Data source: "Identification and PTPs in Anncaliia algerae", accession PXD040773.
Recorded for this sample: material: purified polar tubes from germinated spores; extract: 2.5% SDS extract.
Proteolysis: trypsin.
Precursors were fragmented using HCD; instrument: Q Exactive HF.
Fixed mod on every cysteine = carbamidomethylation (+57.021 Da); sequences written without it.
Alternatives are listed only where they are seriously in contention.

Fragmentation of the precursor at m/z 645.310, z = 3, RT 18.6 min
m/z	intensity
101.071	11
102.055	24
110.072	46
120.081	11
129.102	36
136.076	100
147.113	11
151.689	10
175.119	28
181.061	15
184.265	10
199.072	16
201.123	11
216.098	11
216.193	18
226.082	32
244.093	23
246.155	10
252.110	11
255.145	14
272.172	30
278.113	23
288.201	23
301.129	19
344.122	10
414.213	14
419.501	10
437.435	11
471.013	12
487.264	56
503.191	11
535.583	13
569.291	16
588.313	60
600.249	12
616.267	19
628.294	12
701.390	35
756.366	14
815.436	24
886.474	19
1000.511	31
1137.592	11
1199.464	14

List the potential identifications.
ENYNLYHNANLTTNPR, 99%

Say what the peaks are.
136.076 immonium Y, 588.313 y5, 487.264 y4, 110.072 immonium H, 701.390 y6, 226.082 b2-H2O, 1000.511 y9, 272.172 y2, 175.119 y1, 815.436 y7, 102.055 a1, 278.113 internal NY, 244.093 b2, 886.474 y8, 616.267 b5-H2O, 301.129 internal YH, 569.291 y10 2+, 255.145 y2-NH3, 414.213 internal LYH, 252.110 internal HN, 216.098 a2, 503.191 b4-H2O

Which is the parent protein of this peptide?
RRM domain-containing protein (H312_00469, A0A059F5C9), residues 380 to 395.

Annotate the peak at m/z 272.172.
The signal at m/z 272.172 is annotated y2: the last 2 residues (PR), charge 1+.